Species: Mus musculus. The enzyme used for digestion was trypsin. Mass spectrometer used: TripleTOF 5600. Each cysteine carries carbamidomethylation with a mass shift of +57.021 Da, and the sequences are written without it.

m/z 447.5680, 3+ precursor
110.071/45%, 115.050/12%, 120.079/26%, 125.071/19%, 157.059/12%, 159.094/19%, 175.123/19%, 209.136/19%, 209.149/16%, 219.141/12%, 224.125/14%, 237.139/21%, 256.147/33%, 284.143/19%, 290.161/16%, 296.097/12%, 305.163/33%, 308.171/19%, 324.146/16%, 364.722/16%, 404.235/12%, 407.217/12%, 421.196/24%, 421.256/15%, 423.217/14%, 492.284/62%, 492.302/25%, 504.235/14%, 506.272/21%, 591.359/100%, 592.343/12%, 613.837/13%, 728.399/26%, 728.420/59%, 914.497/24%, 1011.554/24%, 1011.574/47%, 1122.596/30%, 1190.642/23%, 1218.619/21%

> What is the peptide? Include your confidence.
NSQPWHVAVFR (99%)

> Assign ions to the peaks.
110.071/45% imm(H), 115.050/12% none, 120.079/26% imm(F), 125.071/19% none, 157.059/12% none, 159.094/19% imm(W), 175.123/19% none, 209.136/19% none, 209.149/16% none, 219.141/12% none, 224.125/14% none, 237.139/21% none, 256.147/33% none, 284.143/19% none, 290.161/16% none, 296.097/12% none, 305.163/33% y2-NH3+, 308.171/19% internal HVA, 324.146/16% internal WH, 364.722/16% none, 404.235/12% y3-NH3+, 407.217/12% none, 421.196/24% internal PWH, 421.256/15% y3+, 423.217/14% internal WHV, 492.284/62% none, 492.302/25% y4+, 504.235/14% none, 506.272/21% y8++, 591.359/100% y5+, 592.343/12% none, 613.837/13% y10++, 728.399/26% none, 728.420/59% y6+, 914.497/24% y7+, 1011.554/24% y8+, 1011.574/47% none, 1122.596/30% y9-NH3+, 1190.642/23% none, 1218.619/21% none

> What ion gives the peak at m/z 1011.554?
The identity of the m/z 1011.554 peak is y8+: the last 8 residues (PWHVAVFR), charge 1+.